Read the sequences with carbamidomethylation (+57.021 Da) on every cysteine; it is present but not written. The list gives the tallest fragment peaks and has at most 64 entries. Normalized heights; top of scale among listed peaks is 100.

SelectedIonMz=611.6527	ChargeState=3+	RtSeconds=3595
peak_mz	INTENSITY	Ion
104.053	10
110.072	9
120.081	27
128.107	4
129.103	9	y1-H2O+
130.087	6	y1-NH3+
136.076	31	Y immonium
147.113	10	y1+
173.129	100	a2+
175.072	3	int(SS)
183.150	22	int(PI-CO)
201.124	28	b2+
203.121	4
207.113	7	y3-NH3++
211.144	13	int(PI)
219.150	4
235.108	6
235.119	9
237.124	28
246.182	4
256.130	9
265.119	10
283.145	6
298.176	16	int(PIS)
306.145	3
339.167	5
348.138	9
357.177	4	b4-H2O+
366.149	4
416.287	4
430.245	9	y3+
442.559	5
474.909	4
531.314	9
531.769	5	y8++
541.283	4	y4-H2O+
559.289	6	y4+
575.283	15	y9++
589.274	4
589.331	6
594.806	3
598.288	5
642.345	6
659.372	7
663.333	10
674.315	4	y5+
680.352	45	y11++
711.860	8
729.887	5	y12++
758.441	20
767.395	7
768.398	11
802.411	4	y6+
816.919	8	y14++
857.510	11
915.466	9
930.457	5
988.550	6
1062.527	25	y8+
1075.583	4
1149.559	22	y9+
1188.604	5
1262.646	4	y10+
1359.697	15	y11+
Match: SLSSVPISPYKDEPWK
Probability: 0.99
Also possible: none in contention
Modifications: none; Calculated monoisotopic mass: 1831.9356 Da; Precursor mass error: +0.4 ppm; Bonds covered: 11 of 15; Organism: Homo sapiens

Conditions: Organism of origin: Homo sapiens. Spectra were acquired by HCD fragmentation.